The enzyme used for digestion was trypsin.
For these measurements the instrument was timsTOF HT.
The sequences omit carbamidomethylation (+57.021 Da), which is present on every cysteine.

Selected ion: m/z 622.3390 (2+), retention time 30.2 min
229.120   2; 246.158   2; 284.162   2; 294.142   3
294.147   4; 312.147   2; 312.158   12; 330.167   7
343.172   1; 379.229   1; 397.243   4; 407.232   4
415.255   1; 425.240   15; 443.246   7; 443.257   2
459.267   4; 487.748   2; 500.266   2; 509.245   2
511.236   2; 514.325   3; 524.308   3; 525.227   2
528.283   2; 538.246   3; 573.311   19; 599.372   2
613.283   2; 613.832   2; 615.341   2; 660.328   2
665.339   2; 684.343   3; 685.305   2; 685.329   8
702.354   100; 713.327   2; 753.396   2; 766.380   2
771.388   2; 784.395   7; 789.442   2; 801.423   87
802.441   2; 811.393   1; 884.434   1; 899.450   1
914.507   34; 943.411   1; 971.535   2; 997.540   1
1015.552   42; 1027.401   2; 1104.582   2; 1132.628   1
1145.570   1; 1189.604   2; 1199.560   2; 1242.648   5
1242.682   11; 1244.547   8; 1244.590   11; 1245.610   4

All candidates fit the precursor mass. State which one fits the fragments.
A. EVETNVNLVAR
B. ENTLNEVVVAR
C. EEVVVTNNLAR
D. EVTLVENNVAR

Candidate D, EVTLVENNVAR. Per candidate, the matched b and y ions number 4 for A, 2 for B, 2 for C and 11 for D.

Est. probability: 99%
Explained peaks: y2 (246.158) | y4 (459.267) | y5 (573.311) | y6 (702.354) | y7 (801.423) | y8 (914.507) | y9 (1015.552) | b2 (229.120) | b3 (330.167) | b4 (443.246) | b8 (899.450) | y6-H2O (684.343) | y6-NH3 (685.329) | y6-NH3^2 (343.172) | y7-NH3 (784.395) | y9-H2O (997.540) | b3-H2O (312.158) | b4-H2O (425.240) | b5-H2O (524.308) | a4 (415.255)